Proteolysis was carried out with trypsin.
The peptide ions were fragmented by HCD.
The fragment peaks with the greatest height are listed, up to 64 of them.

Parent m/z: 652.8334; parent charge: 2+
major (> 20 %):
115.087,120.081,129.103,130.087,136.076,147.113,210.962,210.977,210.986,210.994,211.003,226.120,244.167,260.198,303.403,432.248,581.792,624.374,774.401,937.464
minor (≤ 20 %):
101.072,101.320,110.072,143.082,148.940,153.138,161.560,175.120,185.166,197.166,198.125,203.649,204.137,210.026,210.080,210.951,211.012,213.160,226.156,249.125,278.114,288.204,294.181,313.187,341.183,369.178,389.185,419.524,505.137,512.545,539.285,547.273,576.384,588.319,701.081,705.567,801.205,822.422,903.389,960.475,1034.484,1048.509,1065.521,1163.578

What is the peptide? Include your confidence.
  AAPQYNIDGDLK	confident, 99%

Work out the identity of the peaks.
immonium Q 101.07, a2 115.09, y1-H2O 129.10, y1-NH3 130.09, immonium Y 136.08, b2 143.08, y1 147.11, y2 260.20, internal-PQY 389.19, y4 432.25, y5 547.27, y10 2+ 581.79, y7 774.40, y8 937.46, y9 1065.52

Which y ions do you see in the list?
y1, y2, y4, y5, y7, y8, y9 and y10.